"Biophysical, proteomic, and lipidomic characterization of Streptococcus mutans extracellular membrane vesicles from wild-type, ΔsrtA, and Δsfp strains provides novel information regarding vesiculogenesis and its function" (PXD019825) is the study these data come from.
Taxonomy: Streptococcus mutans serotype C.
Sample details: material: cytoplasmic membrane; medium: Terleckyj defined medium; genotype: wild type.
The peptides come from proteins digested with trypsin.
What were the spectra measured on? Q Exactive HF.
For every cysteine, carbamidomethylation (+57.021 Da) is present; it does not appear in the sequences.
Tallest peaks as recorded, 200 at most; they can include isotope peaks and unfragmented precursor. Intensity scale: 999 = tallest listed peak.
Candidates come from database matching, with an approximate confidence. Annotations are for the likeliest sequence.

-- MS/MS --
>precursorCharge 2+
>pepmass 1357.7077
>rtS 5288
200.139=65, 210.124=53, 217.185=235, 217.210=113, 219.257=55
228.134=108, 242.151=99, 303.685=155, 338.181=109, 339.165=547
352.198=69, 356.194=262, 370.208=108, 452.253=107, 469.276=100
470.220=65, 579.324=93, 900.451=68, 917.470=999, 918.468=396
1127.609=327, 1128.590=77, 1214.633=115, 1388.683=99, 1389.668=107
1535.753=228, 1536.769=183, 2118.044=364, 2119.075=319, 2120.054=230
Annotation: y9 = 917.470 | y11 +PI = 1127.609 | y12 +S = 1214.633 | y14 +SS = 1388.683 | y15 +F = 1535.753 | y21 = 2118.044 | b2 +QV = 228.134 | b3 +Q = 356.194 | b4 +L = 469.276 | y9-NH3 = 900.451 | b2-H2O = 210.124 | b3-H2O = 338.181 | b3-NH3 = 339.165 | b4-NH3 = 452.253 | b5-H2O = 579.324 | a2 = 200.139 | int. QL = 242.151 | int. QLQ = 370.208 | y9 13C = 918.468 | y15 13C = 1536.769
Sequences that fit:
1. QVQLQPGDTVIFSSSPIPGNTTSVNK [0.90]
Modifications: none
Formula: C118H192N32O41
Calculated monoisotopic mass: 2713.3923 Da
Mass error: +3.2 ppm
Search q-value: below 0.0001
Protein match: Ribonuclease J (rnj, A0AAX1K145)
Location: 320-345
Protein's organism: Streptococcus mutans
Measured neutral mass: 2713.401 Da
Order not shown by the fragments: Q1-V2, P6-I11, P16-I17, P18-K26